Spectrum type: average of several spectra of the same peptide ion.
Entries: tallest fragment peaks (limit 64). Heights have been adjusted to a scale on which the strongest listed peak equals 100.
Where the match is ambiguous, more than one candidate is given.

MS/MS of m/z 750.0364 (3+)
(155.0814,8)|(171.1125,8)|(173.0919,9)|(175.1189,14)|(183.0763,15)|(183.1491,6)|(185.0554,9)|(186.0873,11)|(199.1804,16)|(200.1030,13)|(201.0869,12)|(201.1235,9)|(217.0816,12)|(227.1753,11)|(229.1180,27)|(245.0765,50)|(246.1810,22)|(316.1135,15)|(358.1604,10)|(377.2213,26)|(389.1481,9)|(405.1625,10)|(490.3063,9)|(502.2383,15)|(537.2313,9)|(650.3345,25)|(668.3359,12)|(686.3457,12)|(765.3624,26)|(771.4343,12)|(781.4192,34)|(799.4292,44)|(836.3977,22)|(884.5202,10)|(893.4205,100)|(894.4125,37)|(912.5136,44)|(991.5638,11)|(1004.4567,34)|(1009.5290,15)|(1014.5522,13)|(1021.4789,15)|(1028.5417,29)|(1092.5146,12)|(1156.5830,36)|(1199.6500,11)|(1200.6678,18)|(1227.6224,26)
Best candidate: EAIRESLLDEAQGADC(cam)LMVK, 99%
Share of listed intensity explained: 86%
Backbone bonds with an ion: 13 of 19
From protein: Delta-aminolevulinic acid dehydratase (hemB, P0ACB2)
Stretches of unproven order: E1-A2, I3-S6, D9-E10, V19-K20
Peak annotations:
173.0919: a2
183.0763: b2-H2O
186.0873: QG internal
199.1804: LL-CO internal
200.1030: AQ internal
201.0869: b2
201.1235: SL internal
217.0816: ES internal
227.1753: LL internal
229.1180: LD internal
245.0765: DE internal
246.1810: y2
316.1135: DEA internal
358.1604: LDE internal
377.2213: y3
389.1481: DC(cam)L internal
405.1625: C(cam)LM internal
490.3063: y4
502.2383: y9-H2O 2+
650.3345: y5
668.3359: b6-H2O
686.3457: b6
765.3624: y6
771.4343: a7
781.4192: b7-H2O
799.4292: b7
836.3977: y7
884.5202: a8
893.4205: y8
894.4125: y8 13C
912.5136: b8
1004.4567: y9-NH3
1009.5290: b9-H2O
1021.4789: y9
1092.5146: y10
1156.5830: b10
1227.6224: b11

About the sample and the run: Derived from Escherichia coli. Fragmentation technique: HCD.